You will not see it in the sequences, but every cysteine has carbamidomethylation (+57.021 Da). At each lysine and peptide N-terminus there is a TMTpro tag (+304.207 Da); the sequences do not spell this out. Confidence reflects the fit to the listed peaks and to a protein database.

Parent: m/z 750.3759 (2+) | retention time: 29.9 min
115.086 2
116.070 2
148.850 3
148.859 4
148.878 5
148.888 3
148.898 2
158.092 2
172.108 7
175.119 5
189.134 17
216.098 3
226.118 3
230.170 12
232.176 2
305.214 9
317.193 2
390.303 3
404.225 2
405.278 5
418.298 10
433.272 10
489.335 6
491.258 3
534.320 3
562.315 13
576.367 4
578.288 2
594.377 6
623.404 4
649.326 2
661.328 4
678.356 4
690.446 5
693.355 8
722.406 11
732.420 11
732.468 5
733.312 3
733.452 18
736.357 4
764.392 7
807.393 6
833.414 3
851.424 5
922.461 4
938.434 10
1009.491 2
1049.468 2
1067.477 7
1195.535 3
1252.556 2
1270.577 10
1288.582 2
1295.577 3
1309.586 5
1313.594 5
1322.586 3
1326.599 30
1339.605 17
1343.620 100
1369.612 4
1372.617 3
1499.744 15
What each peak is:
189.134 y1
317.193 y2
404.225 y3
491.258 y4
578.288 y5
649.326 y6
736.357 y7
807.393 y8
938.434 y9
1067.477 y10
433.272 b1
562.315 b2
693.355 b3
764.392 b4
851.424 b5
922.461 b6
1009.491 b7
172.108 y1-17
1049.468 y10-18
833.414 b5-18
405.278 a1
534.320 a2
1499.744 precursor
305.214 cleaved tag
Plausible peptides:
1. QEMASASSSQR(me): probable, 90%
Matched intensity: 31%
Neutral mass: 1498.737 Da

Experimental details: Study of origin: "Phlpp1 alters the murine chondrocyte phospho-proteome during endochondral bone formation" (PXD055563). Sample from Mus musculus. Experimental condition: material: chondrocytes; extract: total protein (unenriched); fraction: 04. Peptides were produced with trypsin as the protease. Instrument: Orbitrap Fusion Lumos.